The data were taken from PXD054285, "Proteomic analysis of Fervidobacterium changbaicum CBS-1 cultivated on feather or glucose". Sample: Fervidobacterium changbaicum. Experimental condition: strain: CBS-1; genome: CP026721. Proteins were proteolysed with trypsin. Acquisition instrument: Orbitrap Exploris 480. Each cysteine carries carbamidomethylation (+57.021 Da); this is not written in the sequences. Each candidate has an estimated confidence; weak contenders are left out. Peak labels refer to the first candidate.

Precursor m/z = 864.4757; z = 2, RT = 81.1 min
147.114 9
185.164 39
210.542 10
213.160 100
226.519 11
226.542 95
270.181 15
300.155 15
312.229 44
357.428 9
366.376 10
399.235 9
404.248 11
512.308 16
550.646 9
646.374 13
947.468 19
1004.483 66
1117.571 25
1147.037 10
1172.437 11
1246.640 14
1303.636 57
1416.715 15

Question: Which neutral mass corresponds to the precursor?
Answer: From (m/z − 1.00728) × 2 we get 1726.937 Da.

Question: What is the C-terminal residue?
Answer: Lysine, K.

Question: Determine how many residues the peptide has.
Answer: It contains 17 residues.

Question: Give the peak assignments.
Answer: 147.114: y1 | 185.164: a2 | 213.160: b2 | 270.181: internal-VIG | 300.155: internal-IGE | 312.229: b3 | 404.248: y4 | 646.374: y6 | 947.468: y9 | 1004.483: y10 | 1117.571: y11 | 1246.640: y12 | 1303.636: y13 | 1416.715: y14

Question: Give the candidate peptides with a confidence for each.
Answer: VLVIGEIGGEDEISGIK, 99%